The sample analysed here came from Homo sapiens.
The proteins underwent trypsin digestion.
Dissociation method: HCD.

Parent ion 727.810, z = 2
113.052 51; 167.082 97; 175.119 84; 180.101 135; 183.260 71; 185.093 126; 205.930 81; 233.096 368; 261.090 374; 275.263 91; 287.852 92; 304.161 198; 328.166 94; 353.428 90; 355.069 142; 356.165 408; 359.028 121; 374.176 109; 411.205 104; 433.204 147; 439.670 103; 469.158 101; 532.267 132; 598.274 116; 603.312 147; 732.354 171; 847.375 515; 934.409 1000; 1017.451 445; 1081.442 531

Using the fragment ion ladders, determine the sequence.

The precursor ion at m/z 727.810 carries charge 2+, so its neutral mass is 1453.605 Da.

y series, C-terminal residue first, counted from water plus a proton (19.018):
y1 175.119: +156.101 = R
y2 304.161: +129.042 = E
y3 433.204: +129.043 = E
y4 532.267: +99.063 = V
y5 603.312: +71.045 = A
y6 732.354: +129.042 = E
y7 847.375: +115.021 = D
y8 934.409: +87.034 = S
y9 1081.442: +147.033 = M(+15.99)
From the final y ion to the whole peptide (MH+): 373.17 = an unread stretch

b series (read from the N-terminus; start 1.007, a proton):
b2 261.090: +260.083 = a gap, perhaps E + M
b3 374.176: +113.086 = L/I

These singly charged ions give only part of the sequence: (260.083 Da)LM(ox)SDEAVEER. Leu and Ile weigh the same, so both are written L.

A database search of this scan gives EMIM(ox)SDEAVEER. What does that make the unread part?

EM accounts for the 260.083 gap (calc. 260.083).
Peptide mass: 1453.606 Da (calculated).

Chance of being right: 0.99
Ions assigned: [(175.119, "y1"), (233.096, "a2"), (261.090, "b2"), (304.161, "y2"), (356.165, "b3-H2O"), (374.176, "b3"), (433.204, "y3"), (532.267, "y4"), (603.312, "y5"), (732.354, "y6"), (847.375, "y7"), (934.409, "y8"), (1017.451, "y9-CH4SO"), (1081.442, "y9")]